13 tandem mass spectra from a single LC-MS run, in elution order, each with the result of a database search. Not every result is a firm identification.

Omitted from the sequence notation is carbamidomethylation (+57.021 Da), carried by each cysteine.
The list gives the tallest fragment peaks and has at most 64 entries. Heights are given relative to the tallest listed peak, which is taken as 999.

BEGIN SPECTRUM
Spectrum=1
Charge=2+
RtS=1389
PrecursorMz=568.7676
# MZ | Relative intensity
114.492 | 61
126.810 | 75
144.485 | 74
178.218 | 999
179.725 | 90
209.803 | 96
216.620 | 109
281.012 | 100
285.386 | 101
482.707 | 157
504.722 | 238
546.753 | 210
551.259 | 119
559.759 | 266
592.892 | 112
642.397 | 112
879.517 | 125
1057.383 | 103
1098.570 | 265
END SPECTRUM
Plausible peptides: none found

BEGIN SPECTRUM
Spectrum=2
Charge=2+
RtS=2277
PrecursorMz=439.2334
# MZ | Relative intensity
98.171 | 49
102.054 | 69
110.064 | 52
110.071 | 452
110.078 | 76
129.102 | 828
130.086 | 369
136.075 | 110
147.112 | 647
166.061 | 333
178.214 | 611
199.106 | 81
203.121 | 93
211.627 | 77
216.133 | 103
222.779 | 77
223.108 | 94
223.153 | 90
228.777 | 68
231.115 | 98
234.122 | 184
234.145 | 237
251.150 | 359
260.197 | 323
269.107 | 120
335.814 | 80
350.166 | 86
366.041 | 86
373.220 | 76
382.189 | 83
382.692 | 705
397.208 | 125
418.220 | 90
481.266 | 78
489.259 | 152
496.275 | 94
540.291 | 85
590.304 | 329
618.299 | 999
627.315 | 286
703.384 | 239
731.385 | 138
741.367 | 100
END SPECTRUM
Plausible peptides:
#1 IHMVYSK (0.95)
Annotated peaks: [(147.112, "y1+"), (234.145, "y2+"), (397.208, "y3+"), (496.275, "y4+"), (627.315, "y5+"), (382.692, "y6++"), (251.150, "b2+"), (382.189, "b3+"), (129.102, "y1-H2O+"), (130.086, "y1-NH3+"), (216.133, "y2-H2O+"), (223.153, "a2+"), (110.071, "H immonium"), (136.075, "Y immonium")]

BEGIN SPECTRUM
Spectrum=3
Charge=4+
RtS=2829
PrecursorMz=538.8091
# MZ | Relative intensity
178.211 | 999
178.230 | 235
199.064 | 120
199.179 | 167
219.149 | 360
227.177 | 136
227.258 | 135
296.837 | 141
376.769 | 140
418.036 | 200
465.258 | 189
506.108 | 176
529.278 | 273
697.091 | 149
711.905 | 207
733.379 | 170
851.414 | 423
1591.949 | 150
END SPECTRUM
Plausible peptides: unidentified

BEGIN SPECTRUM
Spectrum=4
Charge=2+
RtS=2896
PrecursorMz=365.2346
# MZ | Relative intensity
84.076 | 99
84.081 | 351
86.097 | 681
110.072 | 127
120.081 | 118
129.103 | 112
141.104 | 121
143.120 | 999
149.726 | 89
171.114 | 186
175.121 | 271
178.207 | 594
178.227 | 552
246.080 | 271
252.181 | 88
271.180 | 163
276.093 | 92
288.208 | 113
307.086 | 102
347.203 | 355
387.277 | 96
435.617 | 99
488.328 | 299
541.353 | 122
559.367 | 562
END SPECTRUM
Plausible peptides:
#1 GLATVIR (0.90)
Annotated peaks: [(175.121, "y1+"), (288.208, "y2+"), (387.277, "y3+"), (488.328, "y4+"), (559.367, "y5+"), (171.114, "b2+"), (271.180, "y2-NH3+"), (541.353, "y5-H2O+"), (143.120, "a2+"), (86.097, "L/I immonium")]

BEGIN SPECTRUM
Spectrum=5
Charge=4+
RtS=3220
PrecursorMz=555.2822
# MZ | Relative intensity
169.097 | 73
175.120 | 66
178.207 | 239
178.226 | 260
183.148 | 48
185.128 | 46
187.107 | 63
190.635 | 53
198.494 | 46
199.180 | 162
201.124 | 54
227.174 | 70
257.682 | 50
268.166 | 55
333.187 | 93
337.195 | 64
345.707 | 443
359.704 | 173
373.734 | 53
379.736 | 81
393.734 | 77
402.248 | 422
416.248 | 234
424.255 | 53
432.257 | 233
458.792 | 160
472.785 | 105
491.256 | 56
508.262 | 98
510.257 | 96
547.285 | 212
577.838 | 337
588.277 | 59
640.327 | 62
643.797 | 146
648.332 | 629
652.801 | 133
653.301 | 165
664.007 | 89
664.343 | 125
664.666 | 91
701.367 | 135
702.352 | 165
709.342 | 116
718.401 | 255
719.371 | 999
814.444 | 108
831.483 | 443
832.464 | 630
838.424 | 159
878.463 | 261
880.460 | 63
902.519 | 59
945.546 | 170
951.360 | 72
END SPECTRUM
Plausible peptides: not identified

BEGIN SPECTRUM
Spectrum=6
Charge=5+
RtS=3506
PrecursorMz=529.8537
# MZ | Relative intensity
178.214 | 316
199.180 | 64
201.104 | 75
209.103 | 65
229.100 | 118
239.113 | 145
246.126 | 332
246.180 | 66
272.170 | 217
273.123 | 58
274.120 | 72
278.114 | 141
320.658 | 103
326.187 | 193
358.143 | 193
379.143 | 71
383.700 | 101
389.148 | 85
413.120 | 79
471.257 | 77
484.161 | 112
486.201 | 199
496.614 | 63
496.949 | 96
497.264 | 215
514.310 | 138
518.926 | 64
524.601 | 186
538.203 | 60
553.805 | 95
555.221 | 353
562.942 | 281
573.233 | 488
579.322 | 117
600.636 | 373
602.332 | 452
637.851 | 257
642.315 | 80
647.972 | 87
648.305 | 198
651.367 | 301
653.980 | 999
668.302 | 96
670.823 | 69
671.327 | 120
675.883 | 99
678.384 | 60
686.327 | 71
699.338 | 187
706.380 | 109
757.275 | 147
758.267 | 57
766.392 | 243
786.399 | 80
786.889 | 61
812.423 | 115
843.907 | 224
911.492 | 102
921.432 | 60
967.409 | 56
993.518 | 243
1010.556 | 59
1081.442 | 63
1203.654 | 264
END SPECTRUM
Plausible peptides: not identified

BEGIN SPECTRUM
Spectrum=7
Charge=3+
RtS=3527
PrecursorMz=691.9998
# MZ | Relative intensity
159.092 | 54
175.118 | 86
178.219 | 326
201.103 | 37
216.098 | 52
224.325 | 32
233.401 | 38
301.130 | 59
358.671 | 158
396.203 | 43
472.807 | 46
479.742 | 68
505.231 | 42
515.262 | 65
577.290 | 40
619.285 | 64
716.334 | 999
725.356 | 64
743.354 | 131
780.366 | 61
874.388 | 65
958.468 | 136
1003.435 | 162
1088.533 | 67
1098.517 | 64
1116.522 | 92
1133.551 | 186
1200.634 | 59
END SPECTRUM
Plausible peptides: no reliable match

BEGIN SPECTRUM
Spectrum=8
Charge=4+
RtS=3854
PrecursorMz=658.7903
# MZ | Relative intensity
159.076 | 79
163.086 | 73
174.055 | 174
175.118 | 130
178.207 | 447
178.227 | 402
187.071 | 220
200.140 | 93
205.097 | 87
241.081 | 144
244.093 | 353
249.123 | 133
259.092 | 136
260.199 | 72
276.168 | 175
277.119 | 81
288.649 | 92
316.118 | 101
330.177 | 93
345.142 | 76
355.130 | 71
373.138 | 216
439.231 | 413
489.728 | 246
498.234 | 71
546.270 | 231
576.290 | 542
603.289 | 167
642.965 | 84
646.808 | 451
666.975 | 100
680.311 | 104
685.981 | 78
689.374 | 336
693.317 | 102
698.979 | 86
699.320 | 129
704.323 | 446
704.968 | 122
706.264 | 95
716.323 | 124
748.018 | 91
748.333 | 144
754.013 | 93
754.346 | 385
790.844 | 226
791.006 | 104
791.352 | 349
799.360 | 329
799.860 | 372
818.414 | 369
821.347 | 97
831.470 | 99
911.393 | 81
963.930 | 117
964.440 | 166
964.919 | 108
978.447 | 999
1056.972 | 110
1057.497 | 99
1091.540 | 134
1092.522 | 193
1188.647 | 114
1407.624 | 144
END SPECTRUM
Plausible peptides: no peptide assigned

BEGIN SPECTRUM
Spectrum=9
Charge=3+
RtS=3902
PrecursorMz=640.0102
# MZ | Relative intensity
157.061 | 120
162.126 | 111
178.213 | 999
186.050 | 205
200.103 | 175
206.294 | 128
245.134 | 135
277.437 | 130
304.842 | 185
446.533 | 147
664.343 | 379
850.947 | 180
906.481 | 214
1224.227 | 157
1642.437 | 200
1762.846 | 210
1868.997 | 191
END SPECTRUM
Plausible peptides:
#1 AQQLLSSGNLK[+114.0429]FVQDR (0.60)
#2 none of these (0.40)
Annotated peaks: [(664.343, "y5+"), (906.481, "y6+"), (200.103, "b2+"), (850.947, "y14-H2O++")]

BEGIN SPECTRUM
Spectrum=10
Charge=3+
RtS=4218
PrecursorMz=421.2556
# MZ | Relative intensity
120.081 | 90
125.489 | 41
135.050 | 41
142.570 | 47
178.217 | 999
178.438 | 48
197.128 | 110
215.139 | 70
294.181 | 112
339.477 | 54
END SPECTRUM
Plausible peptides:
#1 TLKDVIALNFK (0.40)
#2 none of these (0.60)
Annotated peaks: [(294.181, "y2+"), (215.139, "b2+"), (197.128, "b2-H2O+"), (120.081, "F immonium")]

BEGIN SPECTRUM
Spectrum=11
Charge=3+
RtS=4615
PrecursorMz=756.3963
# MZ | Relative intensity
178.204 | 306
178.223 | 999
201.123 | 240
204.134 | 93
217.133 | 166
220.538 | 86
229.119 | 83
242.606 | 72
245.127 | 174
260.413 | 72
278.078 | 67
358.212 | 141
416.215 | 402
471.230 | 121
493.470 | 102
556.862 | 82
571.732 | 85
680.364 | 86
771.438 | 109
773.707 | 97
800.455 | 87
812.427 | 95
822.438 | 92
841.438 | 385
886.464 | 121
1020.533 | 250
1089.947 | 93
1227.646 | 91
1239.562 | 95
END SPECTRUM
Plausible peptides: not identified

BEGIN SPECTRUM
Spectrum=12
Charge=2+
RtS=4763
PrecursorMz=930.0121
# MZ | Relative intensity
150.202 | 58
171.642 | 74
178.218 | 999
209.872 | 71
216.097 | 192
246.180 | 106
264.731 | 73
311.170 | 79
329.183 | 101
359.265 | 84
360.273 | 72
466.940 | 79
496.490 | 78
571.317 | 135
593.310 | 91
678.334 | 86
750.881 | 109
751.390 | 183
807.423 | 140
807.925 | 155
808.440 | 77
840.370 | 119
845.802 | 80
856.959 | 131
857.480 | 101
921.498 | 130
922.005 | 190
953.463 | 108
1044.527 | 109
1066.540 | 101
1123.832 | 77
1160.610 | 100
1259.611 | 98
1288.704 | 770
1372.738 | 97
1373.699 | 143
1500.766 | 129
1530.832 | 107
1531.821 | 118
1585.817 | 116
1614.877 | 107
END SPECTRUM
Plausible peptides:
#1 AEKK[+114.0429]KLAALMSSPQSR (0.60)
#2 none of these (0.40)
Annotated peaks: [(1160.610, "y11+"), (1288.704, "y12+"), (1530.832, "y13+"), (329.183, "b3+"), (571.317, "b4+"), (1372.738, "b12+"), (311.170, "b3-H2O+"), (921.498, "precursor-NH3++"), (922.005, "precursor-NH3++ isotope")]

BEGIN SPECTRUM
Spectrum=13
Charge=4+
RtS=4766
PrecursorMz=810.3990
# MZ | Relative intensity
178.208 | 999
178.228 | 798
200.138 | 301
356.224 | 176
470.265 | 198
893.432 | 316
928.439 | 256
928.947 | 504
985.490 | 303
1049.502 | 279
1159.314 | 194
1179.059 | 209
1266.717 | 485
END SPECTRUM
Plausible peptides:
#1 NLLEVSEVEQELACQNDHSSALQNIK[+114.0429]R (0.60)
#2 none of these (0.40)
Annotated peaks: [(928.439, "y15++"), (1049.502, "y17++"), (470.265, "b4+"), (200.138, "a2+"), (928.947, "y15++ isotope")]

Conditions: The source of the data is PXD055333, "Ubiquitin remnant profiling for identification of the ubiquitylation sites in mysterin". Organism(s): Homo sapiens. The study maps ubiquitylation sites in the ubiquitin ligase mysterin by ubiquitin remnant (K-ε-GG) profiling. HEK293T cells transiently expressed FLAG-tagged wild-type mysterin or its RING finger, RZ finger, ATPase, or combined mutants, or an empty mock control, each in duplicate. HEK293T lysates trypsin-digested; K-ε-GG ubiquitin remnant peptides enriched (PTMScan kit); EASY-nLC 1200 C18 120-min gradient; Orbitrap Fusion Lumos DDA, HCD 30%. The sample: strain: HEK293T; material: cells; genotype: mysterin ATPase mutant (K2426A/K2775A) overexpression; extract: K-ε-GG ubiquitin remnant peptide enrichment. Peptides were generated by digestion with trypsin. MS/MS on Orbitrap Fusion Lumos, fragmentation by HCD.